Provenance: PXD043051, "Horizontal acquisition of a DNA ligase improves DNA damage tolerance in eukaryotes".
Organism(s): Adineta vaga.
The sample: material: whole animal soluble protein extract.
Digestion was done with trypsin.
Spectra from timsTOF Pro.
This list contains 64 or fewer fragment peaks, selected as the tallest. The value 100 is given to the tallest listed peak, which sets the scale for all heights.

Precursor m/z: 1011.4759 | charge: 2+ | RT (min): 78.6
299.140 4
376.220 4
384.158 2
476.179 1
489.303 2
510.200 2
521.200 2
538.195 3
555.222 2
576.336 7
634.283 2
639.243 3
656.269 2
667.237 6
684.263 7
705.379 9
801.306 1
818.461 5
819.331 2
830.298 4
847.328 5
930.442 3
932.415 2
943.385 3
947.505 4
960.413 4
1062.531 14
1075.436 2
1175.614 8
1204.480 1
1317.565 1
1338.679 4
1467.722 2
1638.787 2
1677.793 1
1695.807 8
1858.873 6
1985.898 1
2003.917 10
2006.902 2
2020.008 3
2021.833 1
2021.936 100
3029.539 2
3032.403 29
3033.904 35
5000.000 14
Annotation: 376.220 (y3 +TQK), 489.303 (y4 +L), 576.336 (y5 +S), 705.379 (y6 +E), 818.461 (y7 +I), 947.505 (y8 +E), 1062.531 (y9 +D), 1175.614 (y10 +I), 1338.679 (y11 +Y), 1467.722 (y12 +E), 1638.787 (y14 +GN), 1695.807 (y15 +G), 1858.873 (y16 +Y), 384.158 (b3 +YYG), 555.222 (b5 +GN), 684.263 (b6 +E), 847.328 (b7 +Y), 960.413 (b8 +I), 1075.436 (b9 +D), 1204.480 (b10 +E), 1317.565 (b11 +I), 1677.793 (y15-18), 538.195 (b5-17), 667.237 (b6-17), 830.298 (b7-17), 943.385 (b8-17), 299.140 (a2), 656.269 (a6), 819.331 (a7), 932.415 (a8), 2021.936 (precursor)
Match: YYGGNEYIDEIESLTQK
P(correct): 99%
Molecular formula: C90H132N20O33; Precursor mass error: +5.3 ppm; Matched intensity: 67%; Bonds covered: 13 of 16; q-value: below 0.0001